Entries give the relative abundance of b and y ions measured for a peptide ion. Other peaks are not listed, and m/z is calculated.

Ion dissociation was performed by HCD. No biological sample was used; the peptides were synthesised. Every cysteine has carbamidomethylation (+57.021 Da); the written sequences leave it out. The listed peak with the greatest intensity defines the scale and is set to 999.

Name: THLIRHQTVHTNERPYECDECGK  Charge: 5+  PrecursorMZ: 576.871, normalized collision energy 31
<147.113, 199> <y1+>
<204.134, 208> <y2+>
<239.114, 999> <b2+>
<352.198, 177> <b3+>
<364.165, 305> <y3+>
<384.636, 73> <y6++>
<408.563, 228> <b10+++>
<442.246, 56> <b11+++>
<443.754, 109> <b7++>
<480.260, 70> <b12+++>
<493.208, 181> <y4+>
<494.278, 102> <b8++>
<543.812, 163> <b9++>
<575.308, 51> <b14+++>
<598.911, 147> <y14+++>
<608.234, 200> <y5+>
<612.341, 131> <b10++>
<705.028, 92> <b17+++>
<721.787, 206> <y11++>
<758.371, 72> <b18+++>
<768.265, 186> <y6+>
<778.809, 403> <y12++>
<796.714, 148> <b19+++>
<829.333, 404> <y13++>
<839.728, 80> <b20+++>
<897.862, 150> <y14++>

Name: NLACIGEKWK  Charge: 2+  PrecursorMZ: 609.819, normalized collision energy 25
<147.113, 100> <y1+>
<228.134, 583> <b2+>
<299.171, 274> <b3+>
<333.192, 147> <y2+>
<459.202, 111> <b4+>
<460.737, 70> <y7++>
<461.287, 132> <y3+>
<496.255, 475> <y8++>
<552.797, 242> <y9++>
<572.286, 51> <b5+>
<590.330, 39> <y4+>
<647.351, 367> <y5+>
<758.350, 45> <b7+>
<760.435, 223> <y6+>
<886.445, 48> <b8+>
<920.466, 593> <y7+>
<991.503, 999> <y8+>
<1072.524, 114> <b9+>
<1104.587, 19> <y9+>

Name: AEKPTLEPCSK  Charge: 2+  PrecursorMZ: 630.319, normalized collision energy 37
<147.113, 26> <y1+>
<201.087, 42> <b2+>
<234.145, 79> <y2+>
<329.182, 9> <b3+>
<394.175, 87> <y3+>
<426.235, 11> <b4+>
<466.231, 64> <y8++>
<491.228, 999> <y4+>
<527.282, 3> <b5+>
<530.279, 64> <y9++>
<620.271, 73> <y5+>
<640.366, 8> <b6+>
<733.355, 77> <y6+>
<769.409, 15> <b7+>
<834.403, 89> <y7+>
<931.455, 409> <y8+>
<1059.550, 19> <y9+>

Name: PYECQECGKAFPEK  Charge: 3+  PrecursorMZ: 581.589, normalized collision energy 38
<147.113, 464> <y1+>
<187.108, 25> <y3++>
<261.123, 274> <b2+>
<276.155, 142> <y2+>
<373.208, 999> <y3+>
<390.166, 164> <b3+>
<468.734, 37> <y8++>
<520.277, 176> <y4+>
<550.197, 86> <b4+>
<591.314, 146> <y5+>
<612.245, 59> <b10++>
<677.300, 37> <y11++>
<678.255, 51> <b5+>
<741.821, 33> <y12++>
<776.430, 98> <y7+>
<807.298, 57> <b6+>
<936.461, 126> <y8+>
<1065.503, 88> <y9+>
<1152.445, 28> <b9+>

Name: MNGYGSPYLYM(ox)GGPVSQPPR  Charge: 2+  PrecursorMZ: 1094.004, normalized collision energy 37
<175.119, 303> <y1+>
<246.091, 192> <b2+>
<272.172, 107> <y2+>
<303.112, 304> <b3+>
<369.224, 999> <y3+>
<497.283, 166> <y4+>
<584.315, 273> <y5+>
<780.436, 160> <y7+>
<837.458, 212> <y8+>
<894.479, 625> <y9+>
<1041.515, 178> <y10+>
<1204.578, 184> <y11+>
<1317.662, 78> <y12+>
<1577.778, 77> <y14+>

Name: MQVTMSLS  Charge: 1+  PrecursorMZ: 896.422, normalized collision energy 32
<219.134, 34> <y2+>
<260.106, 999> <b2+>
<359.175, 299> <b3+>
<460.222, 192> <b4+>
<678.295, 31> <b6+>

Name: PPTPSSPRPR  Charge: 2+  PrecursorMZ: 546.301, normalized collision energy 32
<175.119, 194> <y1+>
<296.160, 176> <b3+>
<398.725, 199> <y7++>
<449.249, 140> <y8++>
<497.775, 999> <y9++>
<796.442, 257> <y7+>
<897.490, 157> <y8+>
<994.543, 139> <y9+>

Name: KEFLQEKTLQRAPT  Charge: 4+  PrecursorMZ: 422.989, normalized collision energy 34
<120.066, 999> <y1+>
<217.118, 376> <y2+>
<258.145, 171> <b2+>
<405.213, 425> <b3+>
<444.257, 195> <y4+>
<467.933, 100> <b11+++>
<518.297, 101> <b4+>
<572.315, 282> <y5+>
<646.356, 273> <b5+>
<685.399, 194> <y6+>
<786.447, 259> <y7+>

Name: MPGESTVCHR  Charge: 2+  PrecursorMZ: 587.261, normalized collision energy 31
<175.119, 104> <y1+>
<229.101, 49> <b2+>
<286.122, 43> <b3+>
<312.178, 36> <y2+>
<336.666, 5> <y5++>
<380.182, 19> <y6++>
<415.165, 54> <b4+>
<444.703, 22> <y7++>
<472.209, 98> <y3+>
<473.214, 106> <y8++>
<502.197, 6> <b5+>
<521.740, 999> <y9++>
<571.277, 82> <y4+>
<672.325, 96> <y5+>
<702.313, 16> <b7+>
<759.357, 270> <y6+>
<888.399, 91> <y7+>
<945.421, 396> <y8+>
<999.402, 6> <b9+>
<1042.474, 213> <y9+>

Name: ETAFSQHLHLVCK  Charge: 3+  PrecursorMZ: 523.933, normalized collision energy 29
<147.113, 219> <y1+>
<231.098, 78> <b2+>
<307.143, 196> <y2+>
<328.681, 24> <y5++>
<385.223, 50> <y6++>
<406.212, 73> <y3+>
<453.753, 155> <y7++>
<517.782, 120> <y8++>
<519.296, 110> <y4+>
<561.298, 999> <y9++>
<634.832, 516> <y10++>
<670.351, 594> <y11++>
<712.343, 64> <b12++>
<720.874, 79> <y12++>
<769.439, 59> <y6+>
<906.498, 48> <y7+>

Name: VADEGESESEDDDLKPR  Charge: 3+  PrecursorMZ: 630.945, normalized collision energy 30
<171.113, 658> <b2+>
<175.119, 150> <y1+>
<272.172, 590> <y2+>
<286.140, 382> <b3+>
<400.267, 204> <y3+>
<415.182, 79> <b4+>
<513.351, 293> <y4+>
<537.757, 283> <y9++>
<602.278, 97> <y10++>
<628.378, 111> <y5+>
<645.794, 719> <y11++>
<710.315, 164> <y12++>
<738.826, 999> <y13++>
<743.405, 128> <y6+>
<803.347, 416> <y14++>
<858.432, 240> <y7+>
<860.861, 827> <y15++>
<896.379, 526> <y16++>
<987.474, 192> <y8+>
<1074.506, 324> <y9+>
<1203.549, 151> <y10+>
<1290.581, 193> <y11+>

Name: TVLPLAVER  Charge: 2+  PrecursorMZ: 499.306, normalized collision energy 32
<175.119, 107> <y1+>
<201.123, 542> <b2+>
<294.179, 8> <y5++>
<304.162, 11> <y2+>
<314.207, 46> <b3+>
<342.706, 404> <y6++>
<399.248, 88> <y7++>
<403.230, 37> <y3+>
<474.267, 170> <y4+>
<587.351, 143> <y5+>
<684.404, 999> <y6+>
<797.488, 336> <y7+>

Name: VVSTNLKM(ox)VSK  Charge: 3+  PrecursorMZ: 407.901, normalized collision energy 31
<147.113, 523> <y1+>
<199.144, 162> <b2+>
<234.145, 126> <y2+>
<418.239, 88> <y7++>
<468.763, 169> <y8++>
<501.267, 58> <b5+>
<512.279, 999> <y9++>
<561.813, 314> <y10++>
<608.344, 154> <y5+>
<721.428, 90> <y6+>
<835.471, 131> <y7+>
<936.518, 58> <y8+>

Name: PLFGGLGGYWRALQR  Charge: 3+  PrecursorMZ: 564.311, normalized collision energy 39
<175.119, 241> <y1+>
<211.144, 250> <b2+>
<303.178, 28> <y2+>
<358.213, 6> <b3+>
<415.234, 7> <b4+>
<415.243, 7> <y6++>
<416.262, 32> <y3+>
<487.299, 89> <y4+>
<525.286, 23> <y8++>
<553.796, 58> <y9++>
<610.338, 35> <y10++>
<638.849, 96> <y11++>
<667.360, 491> <y12++>
<740.894, 999> <y13++>
<797.436, 388> <y14++>
<1048.525, 9> <b10+>
<1106.585, 16> <y9+>